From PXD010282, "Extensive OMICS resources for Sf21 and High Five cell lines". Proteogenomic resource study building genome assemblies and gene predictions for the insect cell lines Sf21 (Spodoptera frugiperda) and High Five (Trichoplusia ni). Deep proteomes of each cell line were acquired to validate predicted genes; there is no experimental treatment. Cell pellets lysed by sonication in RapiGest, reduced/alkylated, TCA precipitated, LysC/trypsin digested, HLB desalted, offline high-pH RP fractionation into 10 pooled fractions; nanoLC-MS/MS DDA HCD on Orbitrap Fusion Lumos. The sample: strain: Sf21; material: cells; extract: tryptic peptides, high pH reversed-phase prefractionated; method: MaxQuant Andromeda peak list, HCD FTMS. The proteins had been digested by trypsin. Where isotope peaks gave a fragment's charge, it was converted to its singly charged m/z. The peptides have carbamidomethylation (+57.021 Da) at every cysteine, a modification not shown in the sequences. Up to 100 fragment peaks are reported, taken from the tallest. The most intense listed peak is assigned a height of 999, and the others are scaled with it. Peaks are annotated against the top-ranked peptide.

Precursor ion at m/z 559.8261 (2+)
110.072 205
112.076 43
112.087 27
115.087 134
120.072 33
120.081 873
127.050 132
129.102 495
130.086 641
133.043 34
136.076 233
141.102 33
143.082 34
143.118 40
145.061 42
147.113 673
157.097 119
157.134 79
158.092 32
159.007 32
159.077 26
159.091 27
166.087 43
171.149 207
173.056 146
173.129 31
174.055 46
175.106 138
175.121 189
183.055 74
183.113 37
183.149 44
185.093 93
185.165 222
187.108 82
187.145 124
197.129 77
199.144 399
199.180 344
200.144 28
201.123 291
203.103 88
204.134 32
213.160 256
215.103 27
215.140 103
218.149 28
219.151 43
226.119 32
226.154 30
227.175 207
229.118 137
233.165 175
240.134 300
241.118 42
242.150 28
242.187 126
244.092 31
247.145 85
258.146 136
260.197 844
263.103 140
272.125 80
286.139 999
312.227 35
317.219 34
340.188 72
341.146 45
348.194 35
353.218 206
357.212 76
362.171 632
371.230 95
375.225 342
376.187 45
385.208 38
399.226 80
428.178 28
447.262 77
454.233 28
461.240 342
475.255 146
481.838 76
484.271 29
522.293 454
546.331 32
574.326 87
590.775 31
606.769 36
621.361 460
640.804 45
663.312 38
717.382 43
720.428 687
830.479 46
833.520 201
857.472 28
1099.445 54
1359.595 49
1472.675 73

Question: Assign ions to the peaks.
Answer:
147.113  y1 +K
260.197  y2 +I
375.225  y3 +D
522.293  y4 +F
621.361  y5 +V
720.428  y6 +V
833.520  y7 +L
173.056  b2 +GD
286.139  b3 +L
399.226  b4 +L
129.102  y1-H2O
130.086  y1-NH3
242.187  y2-H2O
357.212  y3-H2O
145.061  a2
258.146  a3
371.230  a4
171.149  VV-CO internal
185.165  LV-CO internal
199.144  VV internal
199.180  LL-CO internal
201.123  DL-CO internal
213.160  LV internal
219.151  VF-CO internal
227.175  LL internal
229.118  DL internal
247.145  VF internal
263.103  FD internal
312.227  LVV internal
362.171  VFD internal
376.187  FDI internal
461.240  VVFD internal
475.255  VFDI internal
120.081  F immonium

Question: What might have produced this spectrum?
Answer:
- GDLLVVFDIK [near certain, 99%]

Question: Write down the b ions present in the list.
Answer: b2, b3 and b4.

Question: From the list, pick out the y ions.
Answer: y1, y2, y3, y4, y5, y6 and y7.